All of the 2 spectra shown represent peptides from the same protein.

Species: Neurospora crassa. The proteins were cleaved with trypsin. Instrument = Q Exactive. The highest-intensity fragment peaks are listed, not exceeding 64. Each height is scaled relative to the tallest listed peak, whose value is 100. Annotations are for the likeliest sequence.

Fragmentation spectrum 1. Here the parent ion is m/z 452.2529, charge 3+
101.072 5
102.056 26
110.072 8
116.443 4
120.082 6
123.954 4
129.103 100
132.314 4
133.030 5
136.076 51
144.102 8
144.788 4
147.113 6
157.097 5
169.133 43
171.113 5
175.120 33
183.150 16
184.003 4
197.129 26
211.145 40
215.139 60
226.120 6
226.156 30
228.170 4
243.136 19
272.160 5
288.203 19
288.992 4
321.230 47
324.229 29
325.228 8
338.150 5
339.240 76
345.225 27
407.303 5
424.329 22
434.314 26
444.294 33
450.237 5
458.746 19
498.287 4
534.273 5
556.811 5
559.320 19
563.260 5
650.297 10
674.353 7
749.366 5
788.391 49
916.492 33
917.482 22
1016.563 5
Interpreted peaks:
215.139  a2
788.391  y7
444.294  y4
916.492  y8
175.120  y1
345.225  y3
102.056  Imm-E
243.136  b2
559.320  y5
458.746  y8 2+
674.353  y6
556.811  y10 2+
450.237  y8-NH3 2+
First choice: LEPVKNDDVAVR - good

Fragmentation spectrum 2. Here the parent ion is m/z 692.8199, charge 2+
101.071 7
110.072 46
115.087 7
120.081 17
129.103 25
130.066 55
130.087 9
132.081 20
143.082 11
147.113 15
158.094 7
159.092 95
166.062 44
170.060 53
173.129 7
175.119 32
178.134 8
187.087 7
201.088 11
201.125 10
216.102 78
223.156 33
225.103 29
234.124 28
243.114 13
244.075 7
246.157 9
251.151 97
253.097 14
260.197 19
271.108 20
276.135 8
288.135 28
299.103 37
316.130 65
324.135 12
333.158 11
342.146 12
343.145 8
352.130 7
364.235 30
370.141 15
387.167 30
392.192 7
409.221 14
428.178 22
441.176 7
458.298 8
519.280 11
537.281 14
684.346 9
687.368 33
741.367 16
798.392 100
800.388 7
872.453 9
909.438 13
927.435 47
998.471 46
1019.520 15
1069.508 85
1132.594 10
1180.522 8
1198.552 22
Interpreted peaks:
798.392  y7
159.092  Imm-W
1069.508  y10
316.130  b2
927.435  y8
998.471  y9
175.119  y1
387.167  b3
288.135  a2
1198.552  y11
120.081  Imm-F
741.367  y6
537.281  y4
409.221  y3
333.158  internal-GFQ
201.088  internal-EA
143.082  internal-AA
684.346  y5
246.157  y2
276.135  internal-FQ
101.071  Imm-Q
115.087  internal-AA-CO
392.192  y3-NH3
158.094  y1-NH3
First choice: WEAAEGGFQYAR - firm

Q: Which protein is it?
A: Methylenetetrahydrofolate reductase 1 (NCU07690, Q7S830).

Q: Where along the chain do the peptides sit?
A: WEAAEGGFQYAR (121-132), LEPVKNDDVAVR (240-251).

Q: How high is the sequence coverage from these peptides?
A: 4% coverage, from 24 of 613 residues.